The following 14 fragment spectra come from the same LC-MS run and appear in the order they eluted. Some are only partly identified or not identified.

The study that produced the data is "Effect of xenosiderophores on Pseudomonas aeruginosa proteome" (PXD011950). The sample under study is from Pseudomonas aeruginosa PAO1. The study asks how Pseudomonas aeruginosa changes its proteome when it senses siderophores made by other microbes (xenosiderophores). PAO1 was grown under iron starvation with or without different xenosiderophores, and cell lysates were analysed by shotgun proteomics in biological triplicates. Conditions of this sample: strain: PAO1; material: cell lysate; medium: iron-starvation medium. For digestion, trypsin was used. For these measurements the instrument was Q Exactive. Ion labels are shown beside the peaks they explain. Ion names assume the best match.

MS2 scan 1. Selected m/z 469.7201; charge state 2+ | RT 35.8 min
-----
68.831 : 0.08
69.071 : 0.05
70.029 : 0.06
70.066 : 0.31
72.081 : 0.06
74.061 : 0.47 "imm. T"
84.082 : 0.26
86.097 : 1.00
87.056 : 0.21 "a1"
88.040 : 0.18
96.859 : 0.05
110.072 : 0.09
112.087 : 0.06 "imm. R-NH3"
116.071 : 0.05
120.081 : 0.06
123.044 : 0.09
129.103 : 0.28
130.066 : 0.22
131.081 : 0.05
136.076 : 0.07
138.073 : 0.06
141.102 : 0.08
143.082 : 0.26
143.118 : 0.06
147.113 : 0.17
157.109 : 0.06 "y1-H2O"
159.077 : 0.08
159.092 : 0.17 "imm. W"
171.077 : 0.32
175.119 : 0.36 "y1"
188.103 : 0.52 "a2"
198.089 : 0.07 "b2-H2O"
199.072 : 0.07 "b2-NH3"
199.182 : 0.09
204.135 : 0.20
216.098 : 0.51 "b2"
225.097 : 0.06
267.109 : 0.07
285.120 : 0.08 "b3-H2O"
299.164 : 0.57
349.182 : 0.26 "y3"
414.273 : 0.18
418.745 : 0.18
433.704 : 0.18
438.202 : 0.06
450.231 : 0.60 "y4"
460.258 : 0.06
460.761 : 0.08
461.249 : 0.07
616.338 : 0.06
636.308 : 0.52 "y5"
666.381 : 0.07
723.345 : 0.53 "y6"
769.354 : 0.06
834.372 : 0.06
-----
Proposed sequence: NTSWTSSR
Estimated probability: 0.90
Modifications: none
Calculated mass: 937.4254 Da
Matched intensity: 43%
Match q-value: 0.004
Precursor neutral mass: 937.426 Da
Stretches of unproven order: N1-T2

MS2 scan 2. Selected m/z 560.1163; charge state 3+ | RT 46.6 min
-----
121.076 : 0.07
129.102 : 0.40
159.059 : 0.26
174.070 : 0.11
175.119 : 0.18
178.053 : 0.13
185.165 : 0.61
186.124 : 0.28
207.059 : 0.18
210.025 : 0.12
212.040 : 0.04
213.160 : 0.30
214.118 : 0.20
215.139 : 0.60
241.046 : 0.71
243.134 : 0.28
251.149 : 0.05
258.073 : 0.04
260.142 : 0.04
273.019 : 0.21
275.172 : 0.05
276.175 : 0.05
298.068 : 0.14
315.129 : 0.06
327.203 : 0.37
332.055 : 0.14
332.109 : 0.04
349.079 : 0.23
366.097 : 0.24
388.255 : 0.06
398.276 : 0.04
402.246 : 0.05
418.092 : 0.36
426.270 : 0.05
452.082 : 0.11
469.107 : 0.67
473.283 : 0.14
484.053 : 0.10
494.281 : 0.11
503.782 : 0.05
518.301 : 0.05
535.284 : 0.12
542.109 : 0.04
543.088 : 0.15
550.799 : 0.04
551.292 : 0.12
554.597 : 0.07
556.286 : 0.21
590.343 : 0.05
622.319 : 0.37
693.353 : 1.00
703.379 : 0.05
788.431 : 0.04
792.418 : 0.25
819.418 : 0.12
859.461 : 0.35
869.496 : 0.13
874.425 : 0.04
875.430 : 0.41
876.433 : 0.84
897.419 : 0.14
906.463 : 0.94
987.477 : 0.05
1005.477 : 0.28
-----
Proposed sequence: unidentified
Precursor neutral mass: 1677.327 Da

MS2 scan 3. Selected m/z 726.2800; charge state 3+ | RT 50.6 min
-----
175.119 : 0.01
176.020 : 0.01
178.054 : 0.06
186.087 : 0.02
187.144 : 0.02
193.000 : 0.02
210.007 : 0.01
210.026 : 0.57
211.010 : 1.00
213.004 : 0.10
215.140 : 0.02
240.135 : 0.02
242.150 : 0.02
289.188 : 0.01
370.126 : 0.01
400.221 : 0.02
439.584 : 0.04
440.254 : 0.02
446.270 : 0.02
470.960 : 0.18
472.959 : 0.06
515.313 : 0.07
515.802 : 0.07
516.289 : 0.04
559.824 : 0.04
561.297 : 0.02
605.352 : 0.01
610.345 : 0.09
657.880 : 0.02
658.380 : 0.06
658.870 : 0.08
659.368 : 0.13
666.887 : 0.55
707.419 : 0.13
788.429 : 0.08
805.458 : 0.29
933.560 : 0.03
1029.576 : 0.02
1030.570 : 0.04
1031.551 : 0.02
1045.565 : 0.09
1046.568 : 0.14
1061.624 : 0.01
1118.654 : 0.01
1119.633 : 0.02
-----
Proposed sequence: unassigned
Precursor neutral mass: 2175.818 Da

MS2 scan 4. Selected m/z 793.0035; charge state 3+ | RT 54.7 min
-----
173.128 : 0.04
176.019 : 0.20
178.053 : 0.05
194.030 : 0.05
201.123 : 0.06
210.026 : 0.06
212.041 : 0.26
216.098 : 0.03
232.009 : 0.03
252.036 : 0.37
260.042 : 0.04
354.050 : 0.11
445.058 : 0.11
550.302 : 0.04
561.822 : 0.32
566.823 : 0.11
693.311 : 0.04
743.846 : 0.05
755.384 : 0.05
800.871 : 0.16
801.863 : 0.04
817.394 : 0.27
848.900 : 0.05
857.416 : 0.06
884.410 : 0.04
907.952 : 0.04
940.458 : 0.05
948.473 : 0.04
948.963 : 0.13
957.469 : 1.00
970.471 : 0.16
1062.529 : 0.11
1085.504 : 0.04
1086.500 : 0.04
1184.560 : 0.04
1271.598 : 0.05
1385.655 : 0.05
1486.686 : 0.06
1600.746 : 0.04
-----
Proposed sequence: unidentified
Precursor neutral mass: 2375.989 Da

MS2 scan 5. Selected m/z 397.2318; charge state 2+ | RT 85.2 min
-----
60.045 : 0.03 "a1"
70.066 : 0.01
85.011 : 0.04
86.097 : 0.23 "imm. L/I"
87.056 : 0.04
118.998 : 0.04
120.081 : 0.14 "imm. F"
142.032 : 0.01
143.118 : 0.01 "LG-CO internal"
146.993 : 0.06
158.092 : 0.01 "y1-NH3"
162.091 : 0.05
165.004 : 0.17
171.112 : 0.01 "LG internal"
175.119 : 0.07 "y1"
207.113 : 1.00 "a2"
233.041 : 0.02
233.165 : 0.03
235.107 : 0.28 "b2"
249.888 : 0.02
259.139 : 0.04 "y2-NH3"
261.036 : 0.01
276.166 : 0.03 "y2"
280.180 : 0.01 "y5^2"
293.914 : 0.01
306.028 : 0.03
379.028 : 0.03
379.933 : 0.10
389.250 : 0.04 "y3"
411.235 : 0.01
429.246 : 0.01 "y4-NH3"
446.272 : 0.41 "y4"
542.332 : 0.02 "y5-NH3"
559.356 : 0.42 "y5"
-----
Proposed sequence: SFLGLTR
Estimated probability: 0.90
Modifications: none
Calculated mass: 792.4494 Da
Matched intensity: 80%
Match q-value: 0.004
Precursor neutral mass: 792.449 Da
Stretches of unproven order: S1-F2

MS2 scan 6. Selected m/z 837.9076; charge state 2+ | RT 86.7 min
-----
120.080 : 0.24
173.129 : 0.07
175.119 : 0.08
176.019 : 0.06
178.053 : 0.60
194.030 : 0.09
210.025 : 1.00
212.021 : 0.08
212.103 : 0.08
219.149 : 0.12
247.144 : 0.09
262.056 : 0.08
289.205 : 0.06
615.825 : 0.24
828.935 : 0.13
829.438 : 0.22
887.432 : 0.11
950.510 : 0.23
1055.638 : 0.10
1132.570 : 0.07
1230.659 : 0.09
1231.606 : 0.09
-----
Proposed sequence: unassigned
Precursor neutral mass: 1673.801 Da

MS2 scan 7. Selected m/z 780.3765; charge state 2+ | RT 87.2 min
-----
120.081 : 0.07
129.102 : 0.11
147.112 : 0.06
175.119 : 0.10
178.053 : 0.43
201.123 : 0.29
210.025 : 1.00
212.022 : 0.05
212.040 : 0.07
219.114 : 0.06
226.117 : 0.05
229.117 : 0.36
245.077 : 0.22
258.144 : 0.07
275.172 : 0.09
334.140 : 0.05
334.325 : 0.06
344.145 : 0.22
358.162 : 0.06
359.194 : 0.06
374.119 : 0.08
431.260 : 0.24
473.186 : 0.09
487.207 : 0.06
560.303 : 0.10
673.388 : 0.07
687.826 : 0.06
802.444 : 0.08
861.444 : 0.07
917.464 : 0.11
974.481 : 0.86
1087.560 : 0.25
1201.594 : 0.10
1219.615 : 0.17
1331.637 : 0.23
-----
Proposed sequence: unknown
Precursor neutral mass: 1558.738 Da

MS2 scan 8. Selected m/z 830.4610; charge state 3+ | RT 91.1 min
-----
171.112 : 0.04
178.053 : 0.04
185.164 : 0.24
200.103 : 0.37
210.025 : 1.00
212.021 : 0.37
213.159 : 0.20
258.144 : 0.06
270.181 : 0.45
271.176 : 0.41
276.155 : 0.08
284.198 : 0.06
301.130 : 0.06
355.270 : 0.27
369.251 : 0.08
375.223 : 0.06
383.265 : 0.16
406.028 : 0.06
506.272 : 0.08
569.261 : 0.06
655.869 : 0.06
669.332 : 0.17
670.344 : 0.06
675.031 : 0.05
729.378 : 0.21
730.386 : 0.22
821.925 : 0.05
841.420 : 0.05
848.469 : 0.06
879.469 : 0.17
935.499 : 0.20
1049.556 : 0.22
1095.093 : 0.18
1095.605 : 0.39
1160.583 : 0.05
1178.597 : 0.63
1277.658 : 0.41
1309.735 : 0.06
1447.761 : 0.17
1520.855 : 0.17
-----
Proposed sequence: none found
Precursor neutral mass: 2488.361 Da

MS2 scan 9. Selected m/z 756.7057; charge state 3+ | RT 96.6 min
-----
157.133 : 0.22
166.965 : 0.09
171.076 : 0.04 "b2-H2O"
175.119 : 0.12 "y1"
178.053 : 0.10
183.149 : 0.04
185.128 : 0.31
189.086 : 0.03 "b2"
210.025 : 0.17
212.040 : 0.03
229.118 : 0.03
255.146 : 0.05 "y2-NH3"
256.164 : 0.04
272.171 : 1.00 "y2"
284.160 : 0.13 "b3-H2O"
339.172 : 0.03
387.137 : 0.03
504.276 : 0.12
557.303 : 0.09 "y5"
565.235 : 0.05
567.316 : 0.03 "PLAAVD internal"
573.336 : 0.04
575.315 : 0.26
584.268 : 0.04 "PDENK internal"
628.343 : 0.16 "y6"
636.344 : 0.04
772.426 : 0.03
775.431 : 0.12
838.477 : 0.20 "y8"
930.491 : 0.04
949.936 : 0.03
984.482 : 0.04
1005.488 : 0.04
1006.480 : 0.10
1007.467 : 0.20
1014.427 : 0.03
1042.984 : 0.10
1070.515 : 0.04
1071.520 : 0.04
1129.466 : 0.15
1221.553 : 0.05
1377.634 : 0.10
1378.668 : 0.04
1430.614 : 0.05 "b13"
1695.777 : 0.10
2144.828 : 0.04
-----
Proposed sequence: STLPDENKVEDSDPLAAVDPR
Estimated probability: 0.90
Modifications: none
Calculated mass: 2267.0917 Da
Matched intensity: 40%
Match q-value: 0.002
Precursor neutral mass: 2267.095 Da
Stretches of unproven order: S1-T2, L3-D13, P14-L15, A17-D19
Likely also present: ALAPC[+57.0215]ELHGVSEDDSIASIER, 3+, precursor 757.03. Ions: 185.128: b2, 256.164: b3, 504.276: y4, 575.315: y5, 775.431: y7, 1005.488: y9, 1221.553: y11

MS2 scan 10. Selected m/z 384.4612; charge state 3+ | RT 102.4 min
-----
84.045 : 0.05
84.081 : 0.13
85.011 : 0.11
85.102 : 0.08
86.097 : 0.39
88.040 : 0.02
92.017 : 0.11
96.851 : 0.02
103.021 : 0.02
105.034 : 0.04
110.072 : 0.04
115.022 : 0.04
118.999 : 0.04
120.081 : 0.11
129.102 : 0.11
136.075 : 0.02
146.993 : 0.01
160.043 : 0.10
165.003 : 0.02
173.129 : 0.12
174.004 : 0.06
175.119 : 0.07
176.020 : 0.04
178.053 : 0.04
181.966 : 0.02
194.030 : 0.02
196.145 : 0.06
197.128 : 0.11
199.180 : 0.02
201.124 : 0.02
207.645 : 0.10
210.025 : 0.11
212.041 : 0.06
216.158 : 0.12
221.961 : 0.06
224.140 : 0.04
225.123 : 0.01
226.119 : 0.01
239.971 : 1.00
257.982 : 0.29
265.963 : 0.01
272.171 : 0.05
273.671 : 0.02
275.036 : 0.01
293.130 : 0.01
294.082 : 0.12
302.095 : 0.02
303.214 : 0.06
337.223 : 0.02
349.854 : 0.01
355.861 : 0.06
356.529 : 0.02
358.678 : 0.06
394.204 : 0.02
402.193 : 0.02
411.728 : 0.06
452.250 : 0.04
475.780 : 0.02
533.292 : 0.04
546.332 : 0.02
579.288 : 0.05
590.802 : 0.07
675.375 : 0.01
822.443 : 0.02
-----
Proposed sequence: unidentified
Precursor neutral mass: 1150.362 Da

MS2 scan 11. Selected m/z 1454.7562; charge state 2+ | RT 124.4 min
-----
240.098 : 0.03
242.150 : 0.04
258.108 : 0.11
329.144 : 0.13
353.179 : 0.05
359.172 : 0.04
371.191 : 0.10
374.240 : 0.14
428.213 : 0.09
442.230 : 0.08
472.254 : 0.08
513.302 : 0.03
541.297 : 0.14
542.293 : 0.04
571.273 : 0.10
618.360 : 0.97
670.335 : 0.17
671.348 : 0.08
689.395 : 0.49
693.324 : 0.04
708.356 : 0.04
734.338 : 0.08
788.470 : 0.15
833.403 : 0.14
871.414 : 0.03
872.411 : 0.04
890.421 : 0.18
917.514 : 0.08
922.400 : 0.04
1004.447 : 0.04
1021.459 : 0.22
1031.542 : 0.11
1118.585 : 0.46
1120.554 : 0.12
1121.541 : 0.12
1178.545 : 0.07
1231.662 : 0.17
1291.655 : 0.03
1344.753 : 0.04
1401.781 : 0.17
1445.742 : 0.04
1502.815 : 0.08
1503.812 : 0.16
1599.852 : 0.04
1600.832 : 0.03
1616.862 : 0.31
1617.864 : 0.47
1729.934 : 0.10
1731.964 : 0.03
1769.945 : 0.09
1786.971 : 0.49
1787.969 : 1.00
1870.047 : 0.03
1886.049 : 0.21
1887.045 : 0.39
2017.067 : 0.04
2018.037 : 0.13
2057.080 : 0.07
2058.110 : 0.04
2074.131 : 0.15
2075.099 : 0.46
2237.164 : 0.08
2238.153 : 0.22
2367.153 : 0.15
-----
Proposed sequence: unassigned
Precursor neutral mass: 2907.498 Da

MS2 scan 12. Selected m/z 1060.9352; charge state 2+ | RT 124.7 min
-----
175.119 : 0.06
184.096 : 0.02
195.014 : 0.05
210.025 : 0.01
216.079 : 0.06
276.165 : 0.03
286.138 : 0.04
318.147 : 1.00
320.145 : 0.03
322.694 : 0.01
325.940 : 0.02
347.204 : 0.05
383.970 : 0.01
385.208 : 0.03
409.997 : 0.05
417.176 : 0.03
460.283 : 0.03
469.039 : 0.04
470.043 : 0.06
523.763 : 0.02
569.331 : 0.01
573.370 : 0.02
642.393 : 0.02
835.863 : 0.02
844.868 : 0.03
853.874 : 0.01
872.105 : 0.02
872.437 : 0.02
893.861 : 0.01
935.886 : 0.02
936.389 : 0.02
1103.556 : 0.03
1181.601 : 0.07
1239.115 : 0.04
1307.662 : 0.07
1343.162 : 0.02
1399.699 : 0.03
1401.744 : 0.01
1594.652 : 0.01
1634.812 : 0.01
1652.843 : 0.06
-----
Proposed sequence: unidentified
Precursor neutral mass: 2119.856 Da

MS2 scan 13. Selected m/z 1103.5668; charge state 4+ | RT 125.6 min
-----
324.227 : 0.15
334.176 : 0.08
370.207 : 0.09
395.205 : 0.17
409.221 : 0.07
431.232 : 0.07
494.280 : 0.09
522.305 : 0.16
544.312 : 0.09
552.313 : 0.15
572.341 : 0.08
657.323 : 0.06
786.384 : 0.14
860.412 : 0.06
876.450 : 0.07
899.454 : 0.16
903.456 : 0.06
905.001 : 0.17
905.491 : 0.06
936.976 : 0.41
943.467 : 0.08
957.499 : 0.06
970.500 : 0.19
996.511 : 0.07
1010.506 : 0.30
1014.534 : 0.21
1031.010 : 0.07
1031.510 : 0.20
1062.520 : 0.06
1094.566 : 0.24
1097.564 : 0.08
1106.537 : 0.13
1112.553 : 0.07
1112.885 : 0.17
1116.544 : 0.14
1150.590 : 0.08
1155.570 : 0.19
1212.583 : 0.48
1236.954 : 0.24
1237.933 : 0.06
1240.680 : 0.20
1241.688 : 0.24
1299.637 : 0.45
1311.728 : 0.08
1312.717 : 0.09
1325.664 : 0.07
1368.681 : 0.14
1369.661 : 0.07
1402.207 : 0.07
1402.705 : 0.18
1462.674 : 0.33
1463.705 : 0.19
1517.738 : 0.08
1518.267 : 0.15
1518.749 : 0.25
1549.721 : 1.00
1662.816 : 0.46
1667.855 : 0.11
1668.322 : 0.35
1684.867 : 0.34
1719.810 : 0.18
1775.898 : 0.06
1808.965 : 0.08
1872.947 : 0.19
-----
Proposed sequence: unidentified
Precursor neutral mass: 4410.238 Da

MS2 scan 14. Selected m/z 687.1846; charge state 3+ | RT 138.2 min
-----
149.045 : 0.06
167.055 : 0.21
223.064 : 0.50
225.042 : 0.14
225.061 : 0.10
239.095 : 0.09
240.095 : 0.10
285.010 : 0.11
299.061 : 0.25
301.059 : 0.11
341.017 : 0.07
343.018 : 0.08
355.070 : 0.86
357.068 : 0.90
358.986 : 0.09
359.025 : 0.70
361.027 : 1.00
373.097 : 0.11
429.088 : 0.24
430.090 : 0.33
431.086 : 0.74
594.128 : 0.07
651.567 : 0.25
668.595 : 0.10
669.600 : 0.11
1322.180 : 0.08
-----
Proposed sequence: not identified
Precursor neutral mass: 2058.532 Da